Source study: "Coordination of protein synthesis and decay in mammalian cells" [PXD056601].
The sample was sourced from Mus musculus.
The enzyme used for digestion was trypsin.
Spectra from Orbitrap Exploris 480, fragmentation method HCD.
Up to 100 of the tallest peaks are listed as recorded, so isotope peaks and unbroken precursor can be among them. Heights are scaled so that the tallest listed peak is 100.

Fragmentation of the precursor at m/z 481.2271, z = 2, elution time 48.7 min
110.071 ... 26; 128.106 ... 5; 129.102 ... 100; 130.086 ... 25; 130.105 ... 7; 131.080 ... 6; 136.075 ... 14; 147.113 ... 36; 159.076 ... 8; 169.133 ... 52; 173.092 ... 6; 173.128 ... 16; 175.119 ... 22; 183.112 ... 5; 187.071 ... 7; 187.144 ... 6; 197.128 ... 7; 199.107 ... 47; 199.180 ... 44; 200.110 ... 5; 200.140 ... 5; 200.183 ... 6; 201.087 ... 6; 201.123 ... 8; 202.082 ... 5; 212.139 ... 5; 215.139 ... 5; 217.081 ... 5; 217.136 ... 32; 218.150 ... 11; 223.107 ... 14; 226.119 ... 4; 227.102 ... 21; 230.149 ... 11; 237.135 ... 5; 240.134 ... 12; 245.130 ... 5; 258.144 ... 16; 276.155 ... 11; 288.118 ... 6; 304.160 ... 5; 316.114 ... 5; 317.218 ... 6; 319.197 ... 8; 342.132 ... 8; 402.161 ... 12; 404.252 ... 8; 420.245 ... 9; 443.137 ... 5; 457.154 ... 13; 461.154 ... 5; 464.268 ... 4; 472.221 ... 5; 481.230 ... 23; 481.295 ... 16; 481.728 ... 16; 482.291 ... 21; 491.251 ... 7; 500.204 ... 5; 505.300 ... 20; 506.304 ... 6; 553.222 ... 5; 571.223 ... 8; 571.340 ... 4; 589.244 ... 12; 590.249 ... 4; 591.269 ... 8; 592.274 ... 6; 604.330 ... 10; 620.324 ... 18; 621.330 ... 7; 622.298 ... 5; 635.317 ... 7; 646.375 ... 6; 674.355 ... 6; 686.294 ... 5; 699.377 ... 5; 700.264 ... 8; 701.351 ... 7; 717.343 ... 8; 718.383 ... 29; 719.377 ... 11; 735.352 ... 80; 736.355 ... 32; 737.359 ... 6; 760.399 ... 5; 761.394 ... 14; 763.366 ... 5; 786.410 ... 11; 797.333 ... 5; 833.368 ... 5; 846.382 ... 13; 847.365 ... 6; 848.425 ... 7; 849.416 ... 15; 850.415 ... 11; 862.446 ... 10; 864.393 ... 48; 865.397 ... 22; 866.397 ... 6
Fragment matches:
- 129.102: y1-H2O
- 735.352: y6
- 864.393: y7
- 199.107: a2
- 147.113: y1
- 736.355: y6+i
- 130.086: y1-NH3
- 481.230: precursor²⁺
- 865.397: y7+i
- 227.102: b2
- 505.300: y4
- 620.324: y5
- 258.144: y2-H2O
- 481.728: precursor²⁺+i
- 846.382: y7-H2O
- 457.154: b4
- 276.155: y2
- 717.343: y6-H2O
- 342.132: b3
- 404.252: y3
- 621.330: y5+i
- 130.105: y1-H2O+i
- 847.365: y7-NH3
- 866.397: y7+2i
- 506.304: y4+i
- 737.359: y6+2i
- 686.294: b6
- 461.154: internal EDDT
- 200.110: a2+i
- 797.333: b7-H2O
- 472.221: precursor-H2O²⁺
Potential peptides:
1) PEDDTKEK 99%
Precursor mass error: -0.4 ppm
Matched intensity: 47%
Cleavages seen: 7 of 7
Taxon: Mus musculus
Measured neutral mass: 960.440 Da
Specificity: one end was not made by the enzyme